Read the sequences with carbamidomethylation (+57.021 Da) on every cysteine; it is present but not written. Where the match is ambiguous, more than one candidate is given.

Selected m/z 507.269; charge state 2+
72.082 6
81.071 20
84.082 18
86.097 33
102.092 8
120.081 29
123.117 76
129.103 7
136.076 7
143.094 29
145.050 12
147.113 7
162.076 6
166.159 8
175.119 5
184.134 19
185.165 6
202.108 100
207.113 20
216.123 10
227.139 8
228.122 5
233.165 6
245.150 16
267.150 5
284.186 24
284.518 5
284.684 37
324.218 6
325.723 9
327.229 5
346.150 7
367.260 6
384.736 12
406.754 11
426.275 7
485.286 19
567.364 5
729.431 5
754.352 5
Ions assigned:
y1	147.113
b6	754.352
y1-H2O	129.103
a2	207.113
K-NH3 immonium	84.082
L/I immonium	86.097
F immonium	120.081
Y immonium	136.076
Suggested sequence: SFQDYLLK 90%
Theoretical neutral mass: 1012.5229 Da
Matched intensity: 20%
Backbone bonds with an ion: 2 of 7
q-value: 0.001
Source protein: Uncharacterized protein (Esi_0006_0120, D8LQH9)
Position in protein: 437-444

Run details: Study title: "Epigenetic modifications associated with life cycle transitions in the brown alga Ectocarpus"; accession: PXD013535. The sample is from Ectocarpus siliculosus. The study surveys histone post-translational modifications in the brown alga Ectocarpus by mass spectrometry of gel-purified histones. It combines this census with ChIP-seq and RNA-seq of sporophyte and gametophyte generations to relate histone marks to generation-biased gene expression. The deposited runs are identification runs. Histones acid-extracted from isolated nuclei, TCA-precipitated, separated on 14% SDS-PAGE; bands excised and digested with trypsin/LysC (or chymotrypsin, ArgC, elastase); nanoLC-MS/MS on Q Exactive HF-X or TripleTOF 6600, Mascot search. Conditions of this sample: strain: Ec32; material: histones from isolated nuclei; extract: acid-extracted histones, SDS-PAGE gel band, protease digest. Proteolysis: trypsin. Peptides were fragmented with HCD and the spectra were recorded on Q Exactive HF-X.